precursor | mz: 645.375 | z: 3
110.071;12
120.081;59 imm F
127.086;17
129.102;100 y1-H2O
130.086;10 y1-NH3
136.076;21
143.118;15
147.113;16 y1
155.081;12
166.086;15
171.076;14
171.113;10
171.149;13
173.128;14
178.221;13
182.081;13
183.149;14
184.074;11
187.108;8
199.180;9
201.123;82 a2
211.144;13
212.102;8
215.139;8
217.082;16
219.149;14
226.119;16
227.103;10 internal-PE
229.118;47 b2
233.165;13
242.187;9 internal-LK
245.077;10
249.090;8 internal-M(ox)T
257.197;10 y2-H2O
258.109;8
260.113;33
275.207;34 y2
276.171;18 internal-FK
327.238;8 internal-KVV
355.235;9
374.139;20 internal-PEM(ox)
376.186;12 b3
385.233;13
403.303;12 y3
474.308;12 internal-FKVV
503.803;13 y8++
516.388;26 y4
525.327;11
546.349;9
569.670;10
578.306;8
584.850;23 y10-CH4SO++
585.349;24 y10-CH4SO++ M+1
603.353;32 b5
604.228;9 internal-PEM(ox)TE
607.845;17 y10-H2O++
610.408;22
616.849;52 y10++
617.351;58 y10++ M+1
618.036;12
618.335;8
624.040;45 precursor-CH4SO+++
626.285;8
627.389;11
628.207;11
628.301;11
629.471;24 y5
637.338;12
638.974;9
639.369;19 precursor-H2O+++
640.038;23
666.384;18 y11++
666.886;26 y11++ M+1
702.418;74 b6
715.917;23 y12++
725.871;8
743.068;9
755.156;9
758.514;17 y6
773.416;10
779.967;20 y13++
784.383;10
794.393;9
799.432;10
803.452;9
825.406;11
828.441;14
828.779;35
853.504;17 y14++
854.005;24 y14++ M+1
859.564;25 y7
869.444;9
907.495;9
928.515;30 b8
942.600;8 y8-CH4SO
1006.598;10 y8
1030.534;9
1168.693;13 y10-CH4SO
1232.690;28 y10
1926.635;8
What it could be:
1. DLFKVVPEM(ox)TEILKKK, 99%
Modified residues: oxidation on M9 | Calculated mass: 1933.0958 Da | Explained intensity: 62% | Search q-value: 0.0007 | Protein: Electron transfer flavoprotein subunit alpha, mitochondrial (ETFA, P13804) | Measured neutral mass: 1933.103 Da

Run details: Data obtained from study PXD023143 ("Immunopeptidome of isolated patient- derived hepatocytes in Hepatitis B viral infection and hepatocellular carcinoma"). The sample originates from Homo sapiens. The sample: extract: HLA-I bound peptides (immunoprecipitation). The workflow contained no protease digestion step. Mass spectrometer: Orbitrap Fusion Lumos. Fragmentation method: HCD.